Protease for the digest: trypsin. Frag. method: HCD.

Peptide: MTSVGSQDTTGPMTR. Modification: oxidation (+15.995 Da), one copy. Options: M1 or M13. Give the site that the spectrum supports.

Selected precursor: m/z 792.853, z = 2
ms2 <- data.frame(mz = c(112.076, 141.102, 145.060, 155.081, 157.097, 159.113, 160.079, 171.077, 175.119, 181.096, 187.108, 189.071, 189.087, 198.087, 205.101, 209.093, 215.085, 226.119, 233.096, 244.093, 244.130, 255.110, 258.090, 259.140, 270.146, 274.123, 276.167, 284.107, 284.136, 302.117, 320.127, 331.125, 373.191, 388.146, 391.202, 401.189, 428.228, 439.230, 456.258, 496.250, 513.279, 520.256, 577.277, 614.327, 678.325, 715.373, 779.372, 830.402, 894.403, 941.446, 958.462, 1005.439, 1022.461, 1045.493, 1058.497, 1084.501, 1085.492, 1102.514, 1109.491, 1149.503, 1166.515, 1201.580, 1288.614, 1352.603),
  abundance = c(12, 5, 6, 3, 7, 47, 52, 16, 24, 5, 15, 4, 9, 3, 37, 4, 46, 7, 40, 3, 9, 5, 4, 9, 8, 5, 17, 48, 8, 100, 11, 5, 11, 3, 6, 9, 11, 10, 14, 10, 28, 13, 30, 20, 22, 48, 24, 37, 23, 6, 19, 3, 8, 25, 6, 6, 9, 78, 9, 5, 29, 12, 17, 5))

Evidence: b2 at 233.096, y5 at 577.277 and y11 at 1166.515. Fits M13. Does not fit M1. Assigned site M13: MTSVGSQDTTGPM(+15.99)TR.

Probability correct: 0.99
Fragment assignments:
* 145.060 = int. GS
* 155.081 = int. GP
* 157.097 = int. VG
* 159.113 = int. SV-CO
* 171.077 = int. TS-H2O
* 175.119 = y1
* 187.108 = int. SV
* 189.087 = int. TS
* 205.101 = a2
* 215.085 = b2-H2O
* 226.119 = int. SVG-H2O
* 233.096 = b2
* 244.093 = int. QD
* 244.130 = int. SVG
* 259.140 = y2-NH3
* 276.167 = y2
* 302.117 = b3-H2O
* 320.127 = b3
* 331.125 = int. SQD
* 388.146 = int. GSQD
* 401.189 = b4-H2O
* 456.258 = y4-CH4SO
* 513.279 = y5-CH4SO
* 520.256 = y4
* 577.277 = y5
* 614.327 = y6-CH4SO
* 678.325 = y6
* 715.373 = y7-CH4SO
* 779.372 = y7
* 830.402 = y8-CH4SO
* 894.403 = y8
* 958.462 = y9-CH4SO
* 1005.439 = y9-NH3
* 1022.461 = y9
* 1045.493 = y10-CH4SO
* 1102.514 = y11-CH4SO
* 1109.491 = y10
* 1166.515 = y11
* 1201.580 = y12-CH4SO
* 1288.614 = y13-CH4SO
* 1352.603 = y13